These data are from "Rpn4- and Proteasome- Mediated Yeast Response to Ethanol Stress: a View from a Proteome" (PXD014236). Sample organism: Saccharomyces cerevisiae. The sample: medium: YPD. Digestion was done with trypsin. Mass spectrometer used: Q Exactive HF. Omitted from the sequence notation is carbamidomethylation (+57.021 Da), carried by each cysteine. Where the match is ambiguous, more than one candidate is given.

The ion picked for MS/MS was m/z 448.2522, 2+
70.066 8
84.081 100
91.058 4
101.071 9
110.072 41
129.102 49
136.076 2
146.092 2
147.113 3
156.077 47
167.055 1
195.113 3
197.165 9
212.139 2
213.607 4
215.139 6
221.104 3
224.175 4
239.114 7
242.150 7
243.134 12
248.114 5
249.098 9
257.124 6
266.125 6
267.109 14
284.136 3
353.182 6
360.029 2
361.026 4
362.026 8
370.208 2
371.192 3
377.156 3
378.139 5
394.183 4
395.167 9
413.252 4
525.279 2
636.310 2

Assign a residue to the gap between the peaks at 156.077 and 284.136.
The gap amounts to 128.059; the matching residue is glutamine (Q) at residue mass 128.059.

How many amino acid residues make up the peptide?
Peptide length = 7 residues.

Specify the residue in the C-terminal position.
Histidine (H).

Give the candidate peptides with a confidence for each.
* KLEIQQH (prob. 0.95)

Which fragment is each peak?
imm K-NH3	84.081
imm Q	101.071
imm H	110.072
y1	156.077
b2-H2O	224.175
y2-H2O	266.125
y2-NH3	267.109
y2	284.136
int(EIQ-H2O)	353.182
int(IQQ)	370.208
int(EIQ)	371.192
y3-H2O	394.183
y3-NH3	395.167
y4	525.279
y5-H2O	636.310

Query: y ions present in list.
y1, y2 and y4.

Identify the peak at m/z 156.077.
m/z 156.077 is y1: the last residue (H), charge 1+.

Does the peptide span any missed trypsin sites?
Yes: after K1 (1 in all).

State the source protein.
Large ribosomal subunit protein eL43A (RPL43A, P0CX25), residues 28 to 34.